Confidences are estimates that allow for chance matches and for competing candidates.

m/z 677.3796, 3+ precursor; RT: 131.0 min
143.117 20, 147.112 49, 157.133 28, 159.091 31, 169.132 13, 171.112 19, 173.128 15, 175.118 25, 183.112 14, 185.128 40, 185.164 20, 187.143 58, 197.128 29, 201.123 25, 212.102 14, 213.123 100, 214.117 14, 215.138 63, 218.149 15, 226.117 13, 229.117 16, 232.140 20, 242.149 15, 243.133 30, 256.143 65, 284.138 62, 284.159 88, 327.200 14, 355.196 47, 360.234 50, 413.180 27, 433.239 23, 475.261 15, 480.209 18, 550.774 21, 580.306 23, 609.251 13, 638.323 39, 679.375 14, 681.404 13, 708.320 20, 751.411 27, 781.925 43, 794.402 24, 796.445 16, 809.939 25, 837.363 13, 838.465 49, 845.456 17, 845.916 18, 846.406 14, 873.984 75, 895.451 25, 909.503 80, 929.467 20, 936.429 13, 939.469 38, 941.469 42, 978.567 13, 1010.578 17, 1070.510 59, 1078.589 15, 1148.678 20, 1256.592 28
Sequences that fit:
* [+42.0106]-AVAALGRPVTLGMLYDGRK (prob. 99%)
Formula: C90H152N26O25S
Monoisotopic mass: 2029.1143 Da
Explained intensity: 55%
Bond coverage: 13 of 18
Measured neutral mass: 2029.117 Da
Residues whose order the peaks leave open: A1-V2, G6-R7, P8-T10, G17-R18
Assignments:
int(VA-CO)	143.117
y1	147.112
int(PV-CO)	169.132
int(VA)	171.112
int(VT-CO)	173.128
int(VT-H2O)	183.112
a2	185.128
int(TL-CO)	187.143
int(PV)	197.128
int(VT)	201.123
b2	213.123
int(TL)	215.138
int(VAA)	242.149
b3	284.159
a4	327.200
b4	355.196
y3	360.234
y4	475.261
y5	638.323
b7	681.404
y6	751.411
y14^2+	781.925
y15^2+	838.465
y16^2+	873.984
y17^2+	909.503
y8	939.469
b10	978.567
b12	1148.678

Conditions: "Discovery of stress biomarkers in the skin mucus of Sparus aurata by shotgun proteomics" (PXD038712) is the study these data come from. Source organism: Sparus aurata. Recorded for this sample: material: skin mucus; treatment: hypoxia. The peptides come from proteins digested with trypsin. Instrument | Q Exactive.